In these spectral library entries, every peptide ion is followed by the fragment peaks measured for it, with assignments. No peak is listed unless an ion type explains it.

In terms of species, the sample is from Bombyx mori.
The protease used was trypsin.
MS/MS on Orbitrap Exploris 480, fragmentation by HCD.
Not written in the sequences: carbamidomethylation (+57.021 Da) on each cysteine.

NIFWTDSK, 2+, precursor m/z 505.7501
<peaks>
120.081 (40) "Imm-F"
129.103 (19) "y1-H2O"
130.087 (12) "y1-NH3"
147.114 (18) "y1"
159.092 (11) "Imm-W"
200.140 (100) "a2"
211.109 (7) "b2-NH3"
216.136 (6) "y2-H2O"
228.135 (48) "b2"
234.148 (25) "y2"
349.173 (13) "y3"
450.223 (24) "y4"
636.310 (18) "y5"
783.372 (44) "y6"
</peaks>
Chance of being right: 99%

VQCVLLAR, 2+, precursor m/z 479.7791
<peaks>
101.071 (5) "Imm-Q"
112.087 (3) "Imm-R-NH3"
133.043 (5) "Imm-C(cam)"
158.093 (5) "y1-NH3"
175.119 (27) "y1"
185.166 (4) "VL-CO internal"
199.181 (4) "LL-CO internal"
200.140 (5) "a2"
211.108 (18) "b2-NH3"
213.160 (3) "VL internal"
227.176 (3) "LL internal"
228.135 (26) "b2"
232.111 (9) "CV-CO internal"
246.156 (13) "y2"
260.107 (11) "CV internal"
342.213 (5) "y3-NH3"
359.241 (17) "y3"
371.139 (9) "b3-NH3"
373.191 (10) "CVL internal"
388.165 (6) "b3"
472.326 (29) "y4"
486.277 (3) "CVLL internal"
571.394 (30) "y5"
731.425 (100) "y6"
842.457 (18) "y7-NH3"
859.478 (11) "y7"
</peaks>
Chance of being right: 99%

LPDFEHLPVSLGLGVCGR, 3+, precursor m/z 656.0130
<peaks>
183.149 (48) "a2"
211.144 (29) "b2"
392.172 (15) "y3"
491.243 (13) "y4"
548.262 (86) "y5"
661.346 (27) "y6"
711.347 (14) "a6"
718.367 (100) "y7"
739.341 (60) "b6"
831.454 (20) "y8"
852.428 (46) "b7"
918.486 (52) "y9"
1114.604 (39) "y11"
</peaks>
Chance of being right: 99%

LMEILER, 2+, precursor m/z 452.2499
<peaks>
102.055 (13) "Imm-E"
104.053 (51) "Imm-M"
158.093 (10) "y1-NH3"
175.119 (61) "y1"
217.137 (74) "a2"
245.133 (17) "b2"
287.135 (7) "y2-NH3"
304.163 (9) "y2"
417.248 (18) "y3"
530.331 (35) "y4"
641.362 (11) "y5-H2O"
659.374 (100) "y5"
790.415 (43) "y6"
</peaks>
Chance of being right: 90%